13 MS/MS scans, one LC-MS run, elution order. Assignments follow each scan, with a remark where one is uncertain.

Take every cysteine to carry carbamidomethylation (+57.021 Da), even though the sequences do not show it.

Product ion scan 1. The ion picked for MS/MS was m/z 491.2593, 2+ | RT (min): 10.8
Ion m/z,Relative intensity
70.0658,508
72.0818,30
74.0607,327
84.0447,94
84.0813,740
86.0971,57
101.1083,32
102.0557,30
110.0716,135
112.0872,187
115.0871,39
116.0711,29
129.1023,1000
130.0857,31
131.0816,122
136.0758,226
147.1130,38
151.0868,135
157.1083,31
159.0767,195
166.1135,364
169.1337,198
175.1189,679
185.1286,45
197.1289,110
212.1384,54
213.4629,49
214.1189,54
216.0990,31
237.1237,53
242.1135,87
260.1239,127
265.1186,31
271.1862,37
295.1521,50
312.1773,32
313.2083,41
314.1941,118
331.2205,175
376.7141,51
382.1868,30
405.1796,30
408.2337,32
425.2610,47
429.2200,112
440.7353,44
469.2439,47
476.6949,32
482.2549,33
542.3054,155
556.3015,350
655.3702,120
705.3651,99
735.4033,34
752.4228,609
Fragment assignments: [(175.1189, "y1+ +R"), (331.2205, "y2+ +R"), (440.7353, "y7++"), (159.0767, "b2+ +TG"), (260.1239, "b3+ +T"), (157.1083, "y1-H2O+"), (313.2083, "y2-H2O+"), (314.1941, "y2-NH3+"), (429.2200, "y3-NH3+"), (542.3054, "y4-NH3+"), (705.3651, "y5-NH3+"), (242.1135, "b3-H2O+"), (405.1796, "b4-H2O+"), (74.0607, "a1+"), (131.0816, "a2+"), (482.2549, "p-H2O++"), (86.0971, "immonium L/I"), (112.0872, "immonium R-NH3"), (136.0758, "immonium Y")]
Peptide call: TGTYIDRR (highly likely)
PTMs: none; Theoretical neutral mass: 980.5039 Da; Stretches of unproven order: Y4-D6

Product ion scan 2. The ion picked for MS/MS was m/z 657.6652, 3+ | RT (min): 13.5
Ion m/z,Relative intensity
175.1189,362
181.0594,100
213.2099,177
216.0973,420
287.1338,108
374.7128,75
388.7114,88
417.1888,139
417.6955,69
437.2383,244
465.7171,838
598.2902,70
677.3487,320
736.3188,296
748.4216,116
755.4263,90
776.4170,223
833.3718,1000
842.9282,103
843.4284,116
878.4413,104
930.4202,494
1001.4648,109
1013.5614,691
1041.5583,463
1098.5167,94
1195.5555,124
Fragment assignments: none made
Peptide call: no peptide assigned

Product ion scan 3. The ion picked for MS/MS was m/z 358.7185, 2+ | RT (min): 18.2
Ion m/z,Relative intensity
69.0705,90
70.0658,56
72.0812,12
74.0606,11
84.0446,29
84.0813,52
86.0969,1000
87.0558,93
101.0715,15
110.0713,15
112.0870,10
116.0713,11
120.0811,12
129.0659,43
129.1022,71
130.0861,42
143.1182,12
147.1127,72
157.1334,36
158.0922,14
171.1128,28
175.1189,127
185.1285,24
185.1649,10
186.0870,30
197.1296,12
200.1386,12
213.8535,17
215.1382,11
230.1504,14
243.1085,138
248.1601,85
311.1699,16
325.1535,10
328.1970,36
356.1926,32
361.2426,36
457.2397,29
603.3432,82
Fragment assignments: [(147.1127, "y1+ +K"), (361.2426, "y3+ +TI"), (129.0659, "b2+ +GA"), (243.1085, "b3+ +N"), (356.1926, "b4+ +I"), (457.2397, "b5+ +T"), (129.1022, "y1-H2O+"), (130.0861, "y1-NH3+"), (101.0715, "a2+"), (328.1970, "a4+"), (158.0922, "int(AN-CO)"), (186.0870, "int(AN)"), (197.1296, "int(IT-H2O)"), (215.1382, "int(IT)"), (74.0606, "immonium T"), (84.0813, "immonium K-NH3"), (86.0969, "immonium L/I"), (87.0558, "immonium N")]
Peptide call: GANITIK (about even)

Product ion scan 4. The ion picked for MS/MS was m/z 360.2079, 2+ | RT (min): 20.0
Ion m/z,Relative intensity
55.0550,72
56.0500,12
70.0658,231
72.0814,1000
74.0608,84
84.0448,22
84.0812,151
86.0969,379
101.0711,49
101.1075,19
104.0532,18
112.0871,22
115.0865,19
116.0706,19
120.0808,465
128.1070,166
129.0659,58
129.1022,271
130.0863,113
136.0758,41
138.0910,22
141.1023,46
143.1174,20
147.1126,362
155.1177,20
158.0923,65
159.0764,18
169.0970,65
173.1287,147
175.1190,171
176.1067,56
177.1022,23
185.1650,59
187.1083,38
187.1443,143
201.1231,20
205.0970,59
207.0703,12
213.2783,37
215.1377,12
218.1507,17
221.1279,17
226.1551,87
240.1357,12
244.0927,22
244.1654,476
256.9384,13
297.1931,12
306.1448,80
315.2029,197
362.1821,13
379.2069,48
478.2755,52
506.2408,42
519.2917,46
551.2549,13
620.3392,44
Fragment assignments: [(147.1126, "y1+ +K"), (244.1654, "y2+ +P"), (315.2029, "y3+ +A"), (519.2917, "y5+ +GF"), (620.3392, "y6+ +T"), (201.1231, "b2+ +VT"), (129.1022, "y1-H2O+"), (130.0863, "y1-NH3+"), (226.1551, "y2-H2O+"), (297.1931, "y3-H2O+"), (240.1357, "b3-H2O+"), (173.1287, "a2+"), (141.1023, "int(AP-CO)"), (159.0764, "int(TG)"), (169.0970, "int(AP)"), (177.1022, "int(GF-CO)"), (205.0970, "int(GF)"), (306.1448, "int(TGF)"), (70.0658, "immonium P"), (72.0814, "immonium V"), (74.0608, "immonium T"), (84.0812, "immonium K-NH3"), (101.1075, "immonium K"), (120.0808, "immonium F")]
Peptide call: VTGFAPK (more likely than not)

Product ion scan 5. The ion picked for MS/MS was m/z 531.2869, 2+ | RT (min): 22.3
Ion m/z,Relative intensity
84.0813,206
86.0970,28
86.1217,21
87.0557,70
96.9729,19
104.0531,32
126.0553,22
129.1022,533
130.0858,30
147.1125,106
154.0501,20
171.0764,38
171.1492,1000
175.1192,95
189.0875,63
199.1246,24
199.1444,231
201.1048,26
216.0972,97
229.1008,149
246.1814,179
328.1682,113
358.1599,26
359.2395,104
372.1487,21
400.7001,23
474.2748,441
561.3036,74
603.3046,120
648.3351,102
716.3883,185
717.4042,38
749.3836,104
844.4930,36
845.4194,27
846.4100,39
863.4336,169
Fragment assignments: [(147.1125, "y1+ +K"), (246.1814, "y2+ +V"), (648.3351, "y6+"), (749.3836, "y7+ +T"), (863.4336, "y8+ +N"), (199.1444, "b2+ +VV"), (129.1022, "y1-H2O+"), (130.0858, "y1-NH3+"), (845.4194, "y8-H2O+"), (846.4100, "y8-NH3+"), (171.1492, "a2+"), (216.0972, "int(NT)"), (84.0813, "immonium K-NH3"), (87.0557, "immonium N"), (104.0531, "immonium M")]
Peptide call: VVNTASPM[Oxidation]VK (highly likely)
PTMs: oxidation on M8; Theoretical neutral mass: 1060.5587 Da; Stretches of unproven order: A5-M8

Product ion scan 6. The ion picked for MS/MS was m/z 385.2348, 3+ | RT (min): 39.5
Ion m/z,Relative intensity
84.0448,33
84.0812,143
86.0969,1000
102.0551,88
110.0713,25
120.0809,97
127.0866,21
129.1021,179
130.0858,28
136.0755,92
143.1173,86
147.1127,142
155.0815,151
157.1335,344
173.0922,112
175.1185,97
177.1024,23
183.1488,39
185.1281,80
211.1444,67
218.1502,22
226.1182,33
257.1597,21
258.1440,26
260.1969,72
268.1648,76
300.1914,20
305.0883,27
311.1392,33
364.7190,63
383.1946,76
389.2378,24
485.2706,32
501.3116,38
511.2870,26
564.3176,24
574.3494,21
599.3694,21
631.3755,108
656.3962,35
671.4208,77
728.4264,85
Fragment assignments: [(147.1127, "y1+ +K"), (218.1502, "y2+ +A"), (574.3494, "y5+ +IDK"), (631.3755, "y6+ +G"), (728.4264, "y7+ +P"), (364.7190, "y7++"), (185.1281, "b2+ +AL"), (129.1021, "y1-H2O+"), (130.0858, "y1-NH3+"), (157.1335, "a2+"), (127.0866, "int(PG-CO)"), (155.0815, "int(PG)"), (183.1488, "int(LP-CO)"), (211.1444, "int(LP)"), (268.1648, "int(GLP)"), (383.1946, "int(PGID)"), (511.2870, "int(PGIDK)"), (84.0812, "immonium K-NH3"), (86.0969, "immonium L/I")]
Peptide call: ALAGLPGIDKAK (more likely than not)

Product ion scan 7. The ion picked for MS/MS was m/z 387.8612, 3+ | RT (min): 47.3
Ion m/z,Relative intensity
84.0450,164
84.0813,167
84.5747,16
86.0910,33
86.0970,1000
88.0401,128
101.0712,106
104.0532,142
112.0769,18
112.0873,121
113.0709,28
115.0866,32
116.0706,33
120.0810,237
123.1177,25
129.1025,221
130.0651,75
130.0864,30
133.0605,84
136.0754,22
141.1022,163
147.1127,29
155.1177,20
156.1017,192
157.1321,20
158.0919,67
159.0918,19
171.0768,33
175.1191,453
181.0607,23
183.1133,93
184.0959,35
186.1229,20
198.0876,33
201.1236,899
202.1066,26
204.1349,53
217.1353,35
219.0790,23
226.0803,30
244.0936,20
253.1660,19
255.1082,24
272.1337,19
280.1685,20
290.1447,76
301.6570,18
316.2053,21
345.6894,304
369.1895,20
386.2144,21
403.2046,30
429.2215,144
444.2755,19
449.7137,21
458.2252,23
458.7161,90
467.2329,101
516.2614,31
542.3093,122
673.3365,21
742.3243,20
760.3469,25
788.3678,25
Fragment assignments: [(175.1191, "y1+ +R"), (290.1447, "y2+ +D"), (280.1685, "y4++ +IR"), (345.6894, "y5++ +M"), (403.2046, "y6++ +D"), (467.2329, "y7++ +Q"), (158.0919, "y1-NH3+"), (272.1337, "y2-H2O+"), (429.2215, "y3-NH3+"), (542.3093, "y4-NH3+"), (673.3365, "y5-NH3+"), (788.3678, "y6-NH3+"), (458.2252, "y7-H2O++"), (458.7161, "y7-NH3++"), (88.0401, "a1+"), (201.1236, "a2+"), (244.0936, "int(QD)"), (516.2614, "int(DMIR)"), (84.0450, "immonium Q-NH3"), (86.0970, "immonium L/I"), (101.0712, "immonium Q"), (104.0532, "immonium M"), (112.0873, "immonium R-NH3")]
Peptide call: DIQDMIRDR (highly likely)
PTMs: none; Theoretical neutral mass: 1160.5608 Da; Stretches of unproven order: D1-I2, I6-R7

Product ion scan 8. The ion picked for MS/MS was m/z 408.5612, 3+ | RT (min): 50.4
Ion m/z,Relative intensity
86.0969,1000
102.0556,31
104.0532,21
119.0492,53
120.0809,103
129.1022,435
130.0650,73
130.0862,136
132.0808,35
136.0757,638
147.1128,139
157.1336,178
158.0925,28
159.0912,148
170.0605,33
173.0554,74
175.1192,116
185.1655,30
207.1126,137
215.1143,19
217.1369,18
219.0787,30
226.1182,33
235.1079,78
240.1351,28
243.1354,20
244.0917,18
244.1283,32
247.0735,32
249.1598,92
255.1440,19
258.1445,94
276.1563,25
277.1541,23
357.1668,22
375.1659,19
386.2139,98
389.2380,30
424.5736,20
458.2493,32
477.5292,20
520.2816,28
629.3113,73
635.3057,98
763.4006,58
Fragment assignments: [(147.1128, "y1+ +K"), (276.1563, "y2+ +E"), (389.2380, "y3+ +L"), (520.2816, "y4+ +M"), (635.3057, "y5+ +D"), (763.4006, "y6+ +K"), (277.1541, "b2+ +IY"), (129.1022, "y1-H2O+"), (130.0862, "y1-NH3+"), (258.1445, "y2-H2O+"), (249.1598, "a2+"), (207.1126, "int(YA-CO)"), (219.0787, "int(DM-CO)"), (235.1079, "int(YA)"), (243.1354, "int(LE)"), (244.1283, "int(KD)"), (247.0735, "int(DM)"), (375.1659, "int(KDM)"), (86.0969, "immonium L/I"), (102.0556, "immonium E"), (104.0532, "immonium M"), (136.0757, "immonium Y")]
Peptide call: IYAIKDMLEK (almost certain)
PTMs: none; Theoretical neutral mass: 1222.6631 Da; Stretches of unproven order: I1-Y2, A3-I4

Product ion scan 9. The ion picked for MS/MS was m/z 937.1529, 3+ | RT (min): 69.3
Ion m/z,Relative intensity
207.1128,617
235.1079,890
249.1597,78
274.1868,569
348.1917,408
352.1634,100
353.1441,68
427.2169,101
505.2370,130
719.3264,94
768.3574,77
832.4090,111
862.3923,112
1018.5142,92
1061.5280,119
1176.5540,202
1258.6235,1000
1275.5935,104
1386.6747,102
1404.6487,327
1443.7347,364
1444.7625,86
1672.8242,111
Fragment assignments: none made
Peptide call: no reliable match

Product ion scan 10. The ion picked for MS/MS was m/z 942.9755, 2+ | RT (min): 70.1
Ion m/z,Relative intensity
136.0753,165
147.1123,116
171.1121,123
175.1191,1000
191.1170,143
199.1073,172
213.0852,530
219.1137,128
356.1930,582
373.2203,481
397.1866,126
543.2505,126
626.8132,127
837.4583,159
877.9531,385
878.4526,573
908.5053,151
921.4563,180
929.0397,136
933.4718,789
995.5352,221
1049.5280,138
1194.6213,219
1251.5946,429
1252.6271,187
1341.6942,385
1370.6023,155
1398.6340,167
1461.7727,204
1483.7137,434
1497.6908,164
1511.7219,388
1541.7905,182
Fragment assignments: none made
Peptide call: no confident match

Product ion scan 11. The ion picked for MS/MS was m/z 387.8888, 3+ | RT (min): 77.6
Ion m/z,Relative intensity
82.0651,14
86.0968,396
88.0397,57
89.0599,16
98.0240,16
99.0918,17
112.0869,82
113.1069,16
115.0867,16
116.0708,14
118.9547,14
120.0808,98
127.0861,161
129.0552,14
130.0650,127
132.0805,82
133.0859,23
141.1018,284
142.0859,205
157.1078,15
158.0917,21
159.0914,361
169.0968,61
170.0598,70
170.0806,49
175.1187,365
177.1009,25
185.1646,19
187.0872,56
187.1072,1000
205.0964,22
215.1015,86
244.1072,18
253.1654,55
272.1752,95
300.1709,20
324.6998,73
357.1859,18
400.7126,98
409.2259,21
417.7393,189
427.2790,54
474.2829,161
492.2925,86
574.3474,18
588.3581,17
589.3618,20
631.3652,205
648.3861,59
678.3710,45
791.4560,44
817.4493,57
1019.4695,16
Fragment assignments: [(175.1187, "y1+ +R"), (648.3861, "y5+"), (324.6998, "y5++"), (417.7393, "y6++ +W"), (474.2829, "y7++ +L"), (215.1015, "b2+ +DV"), (157.1078, "y1-H2O+"), (158.0917, "y1-NH3+"), (427.2790, "y3-NH3+"), (574.3474, "y4-NH3+"), (631.3652, "y5-NH3+"), (817.4493, "y6-NH3+"), (409.2259, "y6-NH3++"), (88.0397, "a1+"), (187.1072, "a2+"), (177.1009, "int(GF-CO)"), (205.0964, "int(GF)"), (244.1072, "int(WG)"), (272.1752, "int(LW-CO)"), (300.1709, "int(LW)"), (86.0968, "immonium L/I"), (112.0869, "immonium R-NH3"), (120.0808, "immonium F"), (159.0914, "immonium W")]
Peptide call: DVLWGFLRR (more likely than not)

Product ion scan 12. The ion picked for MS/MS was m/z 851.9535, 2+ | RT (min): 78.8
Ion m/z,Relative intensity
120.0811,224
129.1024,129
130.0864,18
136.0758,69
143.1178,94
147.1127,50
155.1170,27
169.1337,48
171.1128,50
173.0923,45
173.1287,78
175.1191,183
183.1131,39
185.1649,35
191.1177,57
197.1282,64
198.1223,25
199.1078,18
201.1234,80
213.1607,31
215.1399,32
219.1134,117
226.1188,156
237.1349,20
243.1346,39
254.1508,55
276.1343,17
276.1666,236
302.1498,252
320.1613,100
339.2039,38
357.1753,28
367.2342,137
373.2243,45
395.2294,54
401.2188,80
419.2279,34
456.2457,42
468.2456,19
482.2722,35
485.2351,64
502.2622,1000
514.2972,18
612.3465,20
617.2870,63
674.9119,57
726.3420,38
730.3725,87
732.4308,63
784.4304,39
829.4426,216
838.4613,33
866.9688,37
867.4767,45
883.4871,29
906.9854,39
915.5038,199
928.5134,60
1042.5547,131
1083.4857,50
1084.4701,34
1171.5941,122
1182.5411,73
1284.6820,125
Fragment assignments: none made
Peptide call: unassigned

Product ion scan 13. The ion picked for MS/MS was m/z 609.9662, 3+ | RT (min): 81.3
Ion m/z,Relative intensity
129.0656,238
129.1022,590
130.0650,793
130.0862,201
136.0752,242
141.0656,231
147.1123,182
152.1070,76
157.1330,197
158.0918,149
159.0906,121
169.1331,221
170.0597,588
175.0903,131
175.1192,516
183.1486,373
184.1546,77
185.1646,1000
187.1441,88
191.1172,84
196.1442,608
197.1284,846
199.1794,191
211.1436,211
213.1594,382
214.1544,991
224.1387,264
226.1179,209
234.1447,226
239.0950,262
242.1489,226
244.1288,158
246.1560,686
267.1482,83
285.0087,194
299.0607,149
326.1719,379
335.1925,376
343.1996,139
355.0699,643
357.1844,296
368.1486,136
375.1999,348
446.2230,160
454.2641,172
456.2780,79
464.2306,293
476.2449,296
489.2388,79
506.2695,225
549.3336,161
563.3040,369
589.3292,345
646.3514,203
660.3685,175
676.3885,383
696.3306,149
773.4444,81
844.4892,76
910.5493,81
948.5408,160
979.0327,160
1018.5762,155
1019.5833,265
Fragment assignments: none made
Peptide call: not identified

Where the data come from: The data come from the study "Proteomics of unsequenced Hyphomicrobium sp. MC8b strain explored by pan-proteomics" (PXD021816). Species sampled: Hyphomicrobium sp. MC8b. Sample conditions: strain: MC8b; material: cells; medium: mineral minimal medium; time: exponential phase; genome: PRJEB40967. enzyme=trypsin. The data come from Q Exactive HF.